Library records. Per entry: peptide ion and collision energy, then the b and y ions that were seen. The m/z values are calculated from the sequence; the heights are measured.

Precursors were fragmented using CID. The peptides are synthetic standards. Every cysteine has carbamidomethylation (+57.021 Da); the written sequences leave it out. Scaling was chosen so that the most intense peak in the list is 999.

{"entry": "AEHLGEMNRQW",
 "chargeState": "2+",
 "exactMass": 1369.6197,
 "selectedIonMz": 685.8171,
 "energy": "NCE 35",
 "mz_array": [338.15,451.23,489.26,508.25,517.25,519.74,583.77,585.78,603.30,637.29,650.30,734.34,768.33,863.38,882.38,920.40,1033.49,1038.48,1166.54,1170.55],
 "intensity_array": [330,230,50,60,20,20,500,999,130,170,60,170,80,80,50,889,300,70,20,20],
 "ann": ["b3+","b4+","y3+","b5+","y8++","b9++","b10++","y9++","y4+","b6+","y10++","y5+","b7+","y6+","b8+","y7+","y8+","b9+","b10+","y9+"]}

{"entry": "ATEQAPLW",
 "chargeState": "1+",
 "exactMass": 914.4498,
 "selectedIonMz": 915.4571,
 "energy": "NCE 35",
 "mz_array": [318.18,415.23,430.19,486.27,501.23,598.28,614.33,711.37,743.37],
 "intensity_array": [30,999,40,220,579,50,60,639,30],
 "ann": ["y2+","y3+","b4+","y4+","b5+","b6+","y5+","b7+","y6+"]}

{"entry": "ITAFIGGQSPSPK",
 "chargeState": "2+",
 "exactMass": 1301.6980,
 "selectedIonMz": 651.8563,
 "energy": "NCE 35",
 "mz_array": [215.14,244.17,286.18,331.20,428.25,433.24,435.74,509.27,515.28,544.79,546.33,595.31,603.35,643.34,700.36,757.38,788.43,870.47,875.46,1017.54,1059.55,1088.57],
 "intensity_array": [20,40,10,10,120,250,20,20,170,140,300,40,100,390,230,999,120,340,100,120,70,120],
 "ann": ["b2+","y2+","b3+","y3+","y4+","b4+","y9++","y10++","y5+","y11++","b5+","y12++","b6+","y6+","y7+","y8+","b8+","y9+","b9+","y10+","b11+","y11+"]}

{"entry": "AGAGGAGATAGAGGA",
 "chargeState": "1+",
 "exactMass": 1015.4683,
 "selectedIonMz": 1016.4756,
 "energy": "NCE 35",
 "mz_array": [314.15,332.16,442.20,504.24,513.24,614.29,632.30,685.33,703.34,742.35,760.36,813.38,817.38,870.41,888.42,927.43,945.44],
 "intensity_array": [37,19,55,37,74,185,166,185,19,148,148,19,259,999,296,389,74],
 "ann": ["b5+","y5+","b7+","y7+","b8+","b9+","y9+","b10+","y10+","b11+","y11+","b12+","y12+","b13+","y13+","b14+","y14+"]}

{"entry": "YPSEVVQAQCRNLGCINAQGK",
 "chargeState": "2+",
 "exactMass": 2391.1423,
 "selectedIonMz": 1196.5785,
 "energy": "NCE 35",
 "mz_array": [403.23,477.20,517.27,576.27,630.36,659.81,675.33,716.84,773.38,790.39,795.39,801.89,803.39,847.41,859.41,874.43,881.90,908.95,938.45,958.48,960.49,995.47,1002.49,1023.00,1030.99,1066.52,1074.54,1095.02,1115.05,1123.53,1162.52,1230.64,1318.62,1390.67,1432.66,1518.73,1545.75,1589.76,1602.77,1717.82,1762.80,1816.89,1875.88,1915.96,1989.93],
 "intensity_array": [86,25,382,136,247,37,160,62,111,160,12,49,259,679,123,74,25,345,74,358,395,234,210,173,234,703,234,308,617,247,62,308,284,444,506,579,999,950,407,592,296,358,938,25,530],
 "ann": ["y4+","b4+","y5+","b5+","y6+","b11++","b6+","b12++","b13++","y7+","y14++","b14++","b7+","y8+","y15++","b8+","b15++","y16++","b16++","y17++","y9+","b17++","b9+","y18++","b18++","y19++","y10+","b19++","y20++","b20++","b10+","y11+","b11+","y12+","b12+","y13+","b13+","y14+","b14+","y15+","b15+","y16+","b16+","y17+","b17+"]}

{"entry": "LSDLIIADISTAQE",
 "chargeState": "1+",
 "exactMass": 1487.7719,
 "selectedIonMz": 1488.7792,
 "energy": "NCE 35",
 "mz_array": [535.24,542.32,648.32,655.40,726.44,763.35,834.38,841.47,947.47,954.55,1041.58,1060.55,1142.63,1213.67,1288.66,1341.73],
 "intensity_array": [20,80,80,100,160,120,120,739,140,889,210,20,140,919,30,999],
 "ann": ["y5+","b5+","y6+","b6+","b7+","y7+","y8+","b8+","y9+","b9+","b10+","y10+","b11+","b12+","y12+","b13+"]}

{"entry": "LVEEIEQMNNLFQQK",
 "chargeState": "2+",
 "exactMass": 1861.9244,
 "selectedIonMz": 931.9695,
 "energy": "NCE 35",
 "mz_array": [275.17,342.20,403.23,471.24,550.30,584.33,663.38,696.85,713.37,761.37,777.43,825.89,841.43,875.43,891.47,972.47,1022.51,1086.51,1150.57,1200.56,1279.61,1313.64,1392.69,1460.71,1521.74,1588.77,1650.78,1716.83],
 "intensity_array": [70,50,440,160,999,230,370,90,370,60,509,200,310,70,869,430,639,300,509,270,669,929,130,679,70,290,20,160],
 "ann": ["y2+","b3+","y3+","b4+","y4+","b5+","y5+","y11++","b6+","y12++","y6+","y13++","b7+","y14++","y7+","b8+","y8+","b9+","y9+","b10+","y10+","b11+","y11+","b12+","y12+","b13+","y13+","b14+"]}

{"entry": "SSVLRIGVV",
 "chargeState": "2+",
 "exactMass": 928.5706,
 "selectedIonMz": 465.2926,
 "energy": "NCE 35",
 "mz_array": [175.07,217.15,272.18,274.14,357.22,378.26,387.22,406.75,421.78,543.32,656.41,713.43,755.51,812.50],
 "intensity_array": [70,100,60,130,40,470,400,999,50,699,759,210,320,549],
 "ann": ["b2+","y2+","y5++","b3+","b7++","y7++","b4+","b8++","y8++","b5+","b6+","b7+","y7+","b8+"]}

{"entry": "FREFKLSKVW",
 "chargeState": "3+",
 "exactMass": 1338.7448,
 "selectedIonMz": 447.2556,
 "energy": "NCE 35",
 "mz_array": [205.10,216.63,217.11,260.15,304.17,316.69,354.70,380.74,411.24,432.26,433.22,454.75,519.29,568.33,580.29,596.85,632.38,708.38,760.47,821.47],
 "intensity_array": [200,60,20,10,160,210,200,120,579,539,849,130,929,999,509,170,559,320,30,20],
 "ann": ["y1+","y3++","b3++","y4++","y2+","y5++","b5++","y6++","b6++","y3+","b3+","b7++","y4+","b9++","b4+","y9++","y5+","b5+","y6+","b6+"]}

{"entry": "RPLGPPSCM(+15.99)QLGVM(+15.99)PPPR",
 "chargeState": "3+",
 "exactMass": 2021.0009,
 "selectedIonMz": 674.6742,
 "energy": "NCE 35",
 "mz_array": [233.64,254.16,261.16,272.17,307.16,309.69,353.21,356.69,367.25,369.22,385.20,424.27,441.75,466.28,505.78,506.74,521.32,570.77,579.29,613.31,618.37,627.31,655.82,659.31,702.83,705.40,712.38,751.35,769.40,778.87,799.88,827.40,828.39,865.43,875.93,882.49,884.93,924.45,933.46,1010.55,1012.47,1140.53,1157.58,1310.63,1409.70],
 "intensity_array": [30,30,45,30,45,45,30,30,45,75,30,75,30,507,30,134,60,313,104,418,149,999,298,537,60,343,119,89,716,760,89,104,134,134,30,179,179,75,89,89,30,15,30,15,15],
 "ann": ["y4++","b2+","b5++","y2+","y5++","b6++","b7++","y6++","b3+","y3+","y7++","b4+","y8++","y4+","y9++","b9++","b5+","b10++","y10++","y5+","b6+","b11++","b12++","y11++","y12++","b7+","y6+","y13++","y7+","b14++","y14++","b15++","y15++","b8+","b16++","y8+","y16++","b17++","y17++","y9+","b9+","b10+","y10+","b12+","b13+"]}

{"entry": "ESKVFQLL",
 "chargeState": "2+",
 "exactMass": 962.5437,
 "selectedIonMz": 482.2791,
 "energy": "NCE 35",
 "mz_array": [217.08,245.19,345.18,360.19,373.24,374.24,416.73,417.76,444.25,520.31,591.31,619.38,719.37,747.48,832.46,834.51],
 "intensity_array": [23,999,45,45,477,91,795,772,91,272,91,136,340,68,477,23],
 "ann": ["b2+","y2+","b3+","b6++","y3+","y6++","b7++","y7++","b4+","y4+","b5+","y5+","b6+","y6+","b7+","y7+"]}

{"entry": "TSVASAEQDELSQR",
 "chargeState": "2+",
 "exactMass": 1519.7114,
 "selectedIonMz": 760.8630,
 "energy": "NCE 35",
 "mz_array": [288.16,303.18,359.19,390.21,438.21,446.22,502.74,503.29,517.26,538.25,581.77,617.29,632.34,646.30,666.82,710.34,747.36,774.36,875.42,889.39,1004.46,1018.43,1075.50,1131.52,1162.53,1218.55,1233.57,1332.64,1346.61],
 "intensity_array": [60,130,130,759,10,50,20,410,80,20,80,220,310,120,460,40,280,170,679,170,999,150,619,350,779,70,370,30,120],
 "ann": ["b3+","y2+","b4+","y3+","y7++","b5+","y8++","y4+","b6+","y9++","y10++","y11++","y5+","b7+","y12++","y13++","y6+","b8+","y7+","b9+","y8+","b10+","y9+","b11+","y10+","b12+","y11+","y12+","b13+"]}